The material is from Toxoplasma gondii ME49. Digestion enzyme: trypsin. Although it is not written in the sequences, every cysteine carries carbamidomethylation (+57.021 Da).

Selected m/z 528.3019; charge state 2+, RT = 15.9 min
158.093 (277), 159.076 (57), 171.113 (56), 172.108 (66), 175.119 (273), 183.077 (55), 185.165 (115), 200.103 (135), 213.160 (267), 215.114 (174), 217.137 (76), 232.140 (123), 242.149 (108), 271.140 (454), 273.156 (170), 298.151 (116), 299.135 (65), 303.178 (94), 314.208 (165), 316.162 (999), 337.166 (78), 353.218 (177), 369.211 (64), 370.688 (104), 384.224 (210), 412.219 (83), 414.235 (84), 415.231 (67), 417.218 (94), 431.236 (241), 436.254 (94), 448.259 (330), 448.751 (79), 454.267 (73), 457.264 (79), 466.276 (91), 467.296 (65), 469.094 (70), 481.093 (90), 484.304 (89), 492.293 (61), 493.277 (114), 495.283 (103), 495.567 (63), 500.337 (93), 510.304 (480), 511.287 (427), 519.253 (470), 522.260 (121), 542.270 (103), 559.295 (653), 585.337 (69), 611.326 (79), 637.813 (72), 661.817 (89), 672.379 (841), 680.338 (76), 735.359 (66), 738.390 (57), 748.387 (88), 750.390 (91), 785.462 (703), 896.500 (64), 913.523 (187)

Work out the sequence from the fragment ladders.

Precursor: m/z 528.3019; charge: 2+; neutral mass: 1054.589 Da.

Reading the y ions from the C-terminus, with water plus a proton (19.018) as the start:
y1 175.119: +156.101 = R
y2 303.178: +128.059 = Q
y3 431.236: +128.058 = Q
y4 559.295: +128.059 = Q
y5 672.379: +113.084 = L/I
y6 785.462: +113.083 = L/I
y7 913.523: +128.061 = Q
MH+ - last y ion: 142.07 = a gap consistent with A + A

b fragments, read from the N-terminus, starting with one proton (1.007):
b? 271.140: +270.133 = a gap (could be N + R, in either order)
b? 384.224: +113.084 = L/I

Putting the steps together: [142.07]QLLQQQR. This is not a full sequence. Leu and Ile weigh the same, so both are written L.

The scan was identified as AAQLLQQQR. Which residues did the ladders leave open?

142.07 = AA (calculated 142.074)
Whole peptide: calculated 1054.588 Da, measured 1054.589.

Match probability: 0.99
Interpreted peaks: 175.119 [y1]; 303.178 [y2]; 431.236 [y3]; 559.295 [y4]; 672.379 [y5]; 785.462 [y6]; 913.523 [y7]; 457.264 [y7²⁺]; 271.140 [b3]; 384.224 [b4]; 158.093 [y1-NH3]; 542.270 [y4-NH3]; 896.500 [y7-NH3]; 448.751 [y7-NH3²⁺]